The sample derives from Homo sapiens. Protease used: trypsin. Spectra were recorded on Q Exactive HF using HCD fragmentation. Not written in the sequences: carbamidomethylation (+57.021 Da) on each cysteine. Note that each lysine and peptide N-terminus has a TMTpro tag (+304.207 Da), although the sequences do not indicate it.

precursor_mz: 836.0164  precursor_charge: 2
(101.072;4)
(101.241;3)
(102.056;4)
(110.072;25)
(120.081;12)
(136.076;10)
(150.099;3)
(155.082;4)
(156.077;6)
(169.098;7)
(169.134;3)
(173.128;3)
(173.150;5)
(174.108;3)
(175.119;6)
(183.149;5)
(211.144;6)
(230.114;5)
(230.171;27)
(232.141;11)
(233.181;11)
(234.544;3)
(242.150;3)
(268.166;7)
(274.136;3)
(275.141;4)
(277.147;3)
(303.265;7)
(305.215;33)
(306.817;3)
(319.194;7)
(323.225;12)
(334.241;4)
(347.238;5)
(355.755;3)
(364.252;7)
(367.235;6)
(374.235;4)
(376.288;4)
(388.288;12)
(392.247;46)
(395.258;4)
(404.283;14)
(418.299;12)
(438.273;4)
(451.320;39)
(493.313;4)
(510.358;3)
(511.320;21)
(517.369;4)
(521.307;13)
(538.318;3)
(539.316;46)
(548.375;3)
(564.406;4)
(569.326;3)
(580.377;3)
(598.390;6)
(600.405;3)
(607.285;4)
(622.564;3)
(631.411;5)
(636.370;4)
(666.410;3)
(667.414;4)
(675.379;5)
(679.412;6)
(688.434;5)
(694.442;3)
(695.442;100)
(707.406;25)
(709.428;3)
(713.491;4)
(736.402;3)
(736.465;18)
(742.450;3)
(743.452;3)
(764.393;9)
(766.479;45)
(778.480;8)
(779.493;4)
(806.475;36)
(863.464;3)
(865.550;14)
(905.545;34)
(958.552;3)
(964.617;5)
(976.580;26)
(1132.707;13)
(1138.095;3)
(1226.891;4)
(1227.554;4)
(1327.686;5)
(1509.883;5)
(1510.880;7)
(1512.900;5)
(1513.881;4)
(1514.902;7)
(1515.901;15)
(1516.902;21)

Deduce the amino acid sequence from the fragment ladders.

Since the precursor at m/z 836.0164 has charge 2+, its neutral mass is 1670.018 Da.

Start at 19.018 (water plus a proton) and follow the y series from the C-terminus:
y1 451.320: +432.302 = K(+304.21)
y2 598.390: +147.070 = F
y3 695.442: +97.052 = P
y4 766.479: +71.037 = A
y5 865.550: +99.071 = V
y6 964.617: +99.067 = V
y8 1132.707: +168.090 = tentatively A + P, order unknown
Last y ion to MH+: 538.32 = tentatively A + Y, or F + S, or H + P, after taking off the terminal +304.21, order unknown

b series (read from the N-terminus; start 1.007, a proton):
b1 392.247: +391.240 = S with the terminal +304.21
b2 539.316: +147.069 = F
b3 636.370: +97.054 = P
b4 707.406: +71.036 = A
b5 806.475: +99.069 = V
b6 905.545: +99.070 = V
b7 976.580: +71.035 = A
Gap between the last b ion and the whole peptide (MH+, less water): 676.43 = a gap that this step does not resolve

Peptide: SFPAVVAPFK | calculated mass: 1670.005 Da.

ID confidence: 0.90
Fragment matches:
m/z 451.320: y1
m/z 598.390: y2
m/z 695.442: y3
m/z 766.479: y4
m/z 865.550: y5
m/z 964.617: y6
m/z 1132.707: y8
m/z 392.247: b1
m/z 539.316: b2
m/z 636.370: b3
m/z 707.406: b4
m/z 806.475: b5
m/z 905.545: b6
m/z 976.580: b7
m/z 580.377: y2-18
m/z 521.307: b2-18
m/z 364.252: a1
m/z 511.320: a2
m/z 679.412: a4
m/z 778.480: a5
m/z 169.098: PA internal
m/z 268.166: PAV internal
m/z 367.235: PAVV internal
m/z 438.273: PAVVA internal
m/z 120.081: immonium F
m/z 305.215: whole tag